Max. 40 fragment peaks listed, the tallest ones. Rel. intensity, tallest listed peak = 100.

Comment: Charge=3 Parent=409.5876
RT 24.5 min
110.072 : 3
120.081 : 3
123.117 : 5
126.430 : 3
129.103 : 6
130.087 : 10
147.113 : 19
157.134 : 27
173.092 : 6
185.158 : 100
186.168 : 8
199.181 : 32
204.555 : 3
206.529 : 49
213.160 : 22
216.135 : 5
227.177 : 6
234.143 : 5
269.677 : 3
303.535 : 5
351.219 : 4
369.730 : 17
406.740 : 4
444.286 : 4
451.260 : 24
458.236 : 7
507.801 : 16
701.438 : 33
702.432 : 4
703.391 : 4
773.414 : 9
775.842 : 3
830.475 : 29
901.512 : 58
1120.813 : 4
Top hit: VLIAETRPLSK
ID confidence: 0.99
Other possibilities: none
Bond coverage: 7 of 10; Precursor neutral mass: 1225.741 Da
Explained peaks: y1 = 147.113, y2 = 234.143, y4 = 444.286, y6 = 701.438, y6^2 = 351.219, y7 = 830.475, y8 = 901.512, y8^2 = 451.260, y9^2 = 507.801, b2 = 213.160, y1-H2O = 129.103, y1-NH3 = 130.087, y2-H2O = 216.135, y7-H2O^2 = 406.740, internal LI-CO = 199.181, internal LI = 227.177, internal AETR = 458.236

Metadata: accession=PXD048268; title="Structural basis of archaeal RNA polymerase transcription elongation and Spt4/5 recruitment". Species of origin: Pyrococcus furiosus. The sample: strain: HisOnly; material: His-tag affinity eluate from cell lysate; genotype: plasmid expressing 6xHis-tag only; treatment: pulldown bait: His-tag only (control); time: 12 hours growth; medium: half-strength SME with yeast extract, peptone, pyruvate; setting: 95 °C, anaerobic. Proteins were digested with trypsin. Run on Q Exactive HF.